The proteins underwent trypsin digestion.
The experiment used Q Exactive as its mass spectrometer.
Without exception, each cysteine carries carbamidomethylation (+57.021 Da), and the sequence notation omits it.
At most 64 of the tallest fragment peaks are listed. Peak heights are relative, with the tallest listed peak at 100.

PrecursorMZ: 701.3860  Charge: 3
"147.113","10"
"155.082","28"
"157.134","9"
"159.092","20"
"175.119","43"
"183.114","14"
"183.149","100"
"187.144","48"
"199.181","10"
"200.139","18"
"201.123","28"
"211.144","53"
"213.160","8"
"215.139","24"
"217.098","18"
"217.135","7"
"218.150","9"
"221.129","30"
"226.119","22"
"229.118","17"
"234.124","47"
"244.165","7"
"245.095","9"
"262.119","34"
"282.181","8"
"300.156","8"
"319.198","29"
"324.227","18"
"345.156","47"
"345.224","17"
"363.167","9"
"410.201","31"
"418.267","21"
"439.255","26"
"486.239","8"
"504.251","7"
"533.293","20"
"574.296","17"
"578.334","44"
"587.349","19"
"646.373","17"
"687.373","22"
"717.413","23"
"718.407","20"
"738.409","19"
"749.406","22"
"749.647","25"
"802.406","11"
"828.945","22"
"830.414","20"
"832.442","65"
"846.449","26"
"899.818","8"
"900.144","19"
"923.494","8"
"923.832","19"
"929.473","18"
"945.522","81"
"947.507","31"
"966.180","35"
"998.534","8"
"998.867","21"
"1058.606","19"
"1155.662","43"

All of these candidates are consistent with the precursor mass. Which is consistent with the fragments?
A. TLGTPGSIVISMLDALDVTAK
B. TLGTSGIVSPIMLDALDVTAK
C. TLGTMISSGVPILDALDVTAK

C
Matched b and y ion counts: 10 for A, 11 for B and 14 for C.

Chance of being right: 99%
Fragment ions: y1 (147.113), y2 (218.150), y3 (319.198), y4 (418.267), y5 (533.293), y6 (646.373), y7 (717.413), y8 (832.442), y9 (945.522), y10 (1058.606), y11 (1155.662), y11^2 (578.334), b2 (215.139), b5 (504.251), y2-H2O (200.139), y2-NH3 (201.123), b5-H2O (486.239), b9-H2O (830.414), b10-H2O (929.473), a2 (187.144), a3 (244.165), internal-LDA (300.156), internal-PIL (324.227), internal-PILD (439.255)